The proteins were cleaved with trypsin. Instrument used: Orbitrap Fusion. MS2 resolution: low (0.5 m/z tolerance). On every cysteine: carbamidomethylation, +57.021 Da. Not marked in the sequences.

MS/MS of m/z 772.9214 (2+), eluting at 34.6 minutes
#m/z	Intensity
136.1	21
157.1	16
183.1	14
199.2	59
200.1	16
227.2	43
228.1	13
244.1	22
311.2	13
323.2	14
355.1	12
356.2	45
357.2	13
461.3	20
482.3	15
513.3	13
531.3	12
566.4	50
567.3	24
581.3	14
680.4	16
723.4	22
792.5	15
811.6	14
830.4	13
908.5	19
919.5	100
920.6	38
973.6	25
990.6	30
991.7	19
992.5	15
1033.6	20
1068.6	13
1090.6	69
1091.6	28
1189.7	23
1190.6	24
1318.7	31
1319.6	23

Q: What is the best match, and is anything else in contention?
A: IIEVGNPVFDNLSK (confidence 0.99)

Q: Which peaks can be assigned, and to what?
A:
mz,ion
199.2,a(2)+
227.2,b(2)+
356.2,b(3)+
357.2,b(3)+ 13C
461.3,y(4)+
723.4,y(6)+ or b(7)+
919.5,y(8)+
920.6,y(8)+ 13C
1033.6,y(9)+
1090.6,y(10)+
1091.6,y(10)+ 13C
1189.7,y(11)+
1318.7,y(12)+
1319.6,y(12)+ 13C

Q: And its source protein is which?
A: UDP-N-acetylglucosamine 2-epimerase domain-containing protein (Nmar_0139, A9A1R8), residues 408 to 421.

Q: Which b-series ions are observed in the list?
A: b2 and b3.

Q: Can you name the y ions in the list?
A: y4, y8, y9, y10, y11 and y12.

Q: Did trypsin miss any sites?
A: There are none.